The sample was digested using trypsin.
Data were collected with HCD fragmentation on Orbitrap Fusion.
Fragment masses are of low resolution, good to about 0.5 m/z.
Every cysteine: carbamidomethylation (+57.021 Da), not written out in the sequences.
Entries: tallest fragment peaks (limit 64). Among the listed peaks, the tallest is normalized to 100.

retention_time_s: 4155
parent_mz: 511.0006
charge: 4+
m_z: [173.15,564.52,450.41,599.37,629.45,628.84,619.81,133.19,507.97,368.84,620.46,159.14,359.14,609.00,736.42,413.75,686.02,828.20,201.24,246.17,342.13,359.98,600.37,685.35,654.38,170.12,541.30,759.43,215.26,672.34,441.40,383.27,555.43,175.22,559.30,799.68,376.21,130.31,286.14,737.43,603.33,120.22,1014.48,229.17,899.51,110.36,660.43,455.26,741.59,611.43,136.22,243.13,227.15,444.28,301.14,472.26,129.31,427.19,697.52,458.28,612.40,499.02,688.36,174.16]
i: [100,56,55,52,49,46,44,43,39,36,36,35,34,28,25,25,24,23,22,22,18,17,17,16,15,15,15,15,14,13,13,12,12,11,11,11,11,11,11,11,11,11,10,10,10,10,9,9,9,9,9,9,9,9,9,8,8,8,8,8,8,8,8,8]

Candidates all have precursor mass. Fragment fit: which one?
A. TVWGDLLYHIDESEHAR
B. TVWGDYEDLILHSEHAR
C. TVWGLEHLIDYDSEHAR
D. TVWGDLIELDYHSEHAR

Selected: D, TVWGDLIELDYHSEHAR.

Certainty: 0.99
Peaks accounted for: 175.22: y1; 246.17: y2; 383.27: y3; 599.37: y5; 736.42: y6; 368.84: y6²⁺; 899.51: y7; 450.41: y7²⁺; 1014.48: y8; 507.97: y8²⁺; 564.52: y9²⁺; 628.84: y10²⁺; 685.35: y11²⁺; 799.68: y13²⁺; 828.20: y14²⁺; 201.24: b2; 444.28: b4; 559.30: b5; 672.34: b6; 229.17: y2-NH3; 499.02: y8-H2O²⁺; 541.30: b5-H2O; 654.38: b6-H2O; 173.15: a2; 359.14: a3; 136.22: Imm-Y; 159.14: Imm-W; 600.37: y5 13C; 737.43: y6 13C